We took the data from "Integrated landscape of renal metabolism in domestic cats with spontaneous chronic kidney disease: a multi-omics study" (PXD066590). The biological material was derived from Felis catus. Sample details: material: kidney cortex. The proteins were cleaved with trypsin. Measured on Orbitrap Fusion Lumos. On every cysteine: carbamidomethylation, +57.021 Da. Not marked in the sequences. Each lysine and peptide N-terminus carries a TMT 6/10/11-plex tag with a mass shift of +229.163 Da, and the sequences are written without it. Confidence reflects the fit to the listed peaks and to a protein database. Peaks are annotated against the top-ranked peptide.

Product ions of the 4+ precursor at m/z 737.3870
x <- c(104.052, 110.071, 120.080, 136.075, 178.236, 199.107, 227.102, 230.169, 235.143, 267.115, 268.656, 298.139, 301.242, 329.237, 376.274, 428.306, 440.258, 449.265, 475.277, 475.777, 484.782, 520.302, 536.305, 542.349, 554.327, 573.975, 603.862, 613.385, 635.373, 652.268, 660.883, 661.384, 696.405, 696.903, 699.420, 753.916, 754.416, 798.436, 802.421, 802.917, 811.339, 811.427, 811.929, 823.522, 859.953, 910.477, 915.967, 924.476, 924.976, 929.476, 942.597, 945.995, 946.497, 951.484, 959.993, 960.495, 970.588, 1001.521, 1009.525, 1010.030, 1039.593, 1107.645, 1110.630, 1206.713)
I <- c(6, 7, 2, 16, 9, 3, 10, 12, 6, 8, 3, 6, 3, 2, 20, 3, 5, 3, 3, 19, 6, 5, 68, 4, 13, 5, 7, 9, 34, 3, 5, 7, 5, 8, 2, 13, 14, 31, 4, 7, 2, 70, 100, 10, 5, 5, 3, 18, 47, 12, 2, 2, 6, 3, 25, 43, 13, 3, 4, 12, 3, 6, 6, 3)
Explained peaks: b13++ M+1 (811.929), b13++ (811.427), y2+ (536.305), b16++ M+1 (960.495), y3+ (635.373), y4+ (798.436), b16++ (959.993), y1+ (376.274), b15++ (924.476), immonium Y (136.075), b12++ M+1 (754.416), b8++ (554.327), b7+ (970.588), b12++ (753.916), cleaved tag (230.169), y5+ (929.476), b6+ (823.522), internal-PE (227.102), b4+ (613.385), b11++ M+1 (696.903), b10++ M+1 (661.384), b13-NH3++ (802.917), immonium H (110.071), b9++ (603.862), immonium M (104.052), internal-PEA (298.139), b8+ (1107.645), b10++ (660.883), b14++ (859.953), b11++ (696.405), b17++ (1009.525), b3+ (542.349), b13-H2O++ (802.421), y2++ (268.656), b16-NH3++ (951.484), b15-NH3++ (915.967), internal-PE-CO (199.107), a1+ (301.242), b2+ (428.306), b9+ (1206.713), a7+ (942.597), immonium F (120.080), b1+ (329.237)
Interpretation: VVNAPIFHVNADDPEAVMYVCK
Chance of being right: 99%
Modifications: only the fixed ones; Molecular formula: C127[13C]8H210N30[15N]2O37S2; Error: +0.1 ppm; Intensity explained: 80%; Cleavages seen: 20 of 21; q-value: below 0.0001; Taxon: Felis catus; Neutral mass: 2945.519 Da